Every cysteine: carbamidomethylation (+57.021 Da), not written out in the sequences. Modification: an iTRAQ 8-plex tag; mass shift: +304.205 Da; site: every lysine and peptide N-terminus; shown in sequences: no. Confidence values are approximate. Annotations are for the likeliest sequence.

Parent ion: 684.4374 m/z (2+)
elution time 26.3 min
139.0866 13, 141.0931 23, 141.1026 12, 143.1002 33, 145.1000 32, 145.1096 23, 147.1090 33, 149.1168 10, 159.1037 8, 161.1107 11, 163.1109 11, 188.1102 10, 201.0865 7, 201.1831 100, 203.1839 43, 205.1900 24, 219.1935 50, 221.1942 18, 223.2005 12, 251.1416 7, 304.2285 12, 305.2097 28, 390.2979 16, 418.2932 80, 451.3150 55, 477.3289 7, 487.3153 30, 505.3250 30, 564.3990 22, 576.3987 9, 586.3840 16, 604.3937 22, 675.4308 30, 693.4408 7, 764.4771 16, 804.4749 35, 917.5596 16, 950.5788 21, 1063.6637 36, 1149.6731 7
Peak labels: 451.3150 -> y1; 564.3990 -> y2; 693.4408 -> y3; 764.4771 -> y4; 950.5788 -> y6; 418.2932 -> b1; 505.3250 -> b2; 604.3937 -> b3; 675.4308 -> b4; 804.4749 -> b5; 917.5596 -> b6; 487.3153 -> b2-18; 586.3840 -> b3-18; 390.2979 -> a1; 477.3289 -> a2; 576.3987 -> a3; 201.0865 -> int AE; 305.2097 -> cleaved tag
Proposed peptides: {"LSVAEIK": 0.99}
PTMs: only the fixed ones; Chemical formula: C48[13C]14H110N14[15N]2O17; Theoretical neutral mass: 1366.8645 Da; Error: -3.1 ppm; Share of listed intensity explained: 46%; Bonds covered: 6 of 6; Neutral mass: 1366.860 Da; Order not shown by the fragments: none

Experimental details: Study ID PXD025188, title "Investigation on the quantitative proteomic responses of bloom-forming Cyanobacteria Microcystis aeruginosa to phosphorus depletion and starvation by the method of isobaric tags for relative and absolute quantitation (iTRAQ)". The material is from Microcystis aeruginosa. Sample conditions: strain: FACHB-905; material: cells; medium: BG-11 with varied phosphorus; time: 7 days; mixed conditions: phosphorus 5.4 mg/L (2 replicates), 0.054 mg/L (3 replicates), 0 mg/L (3 replicates); fraction: SCX fraction 7. The peptides result from digestion with trypsin. For these measurements the instrument was Q Exactive HF and fragmentation was done by HCD.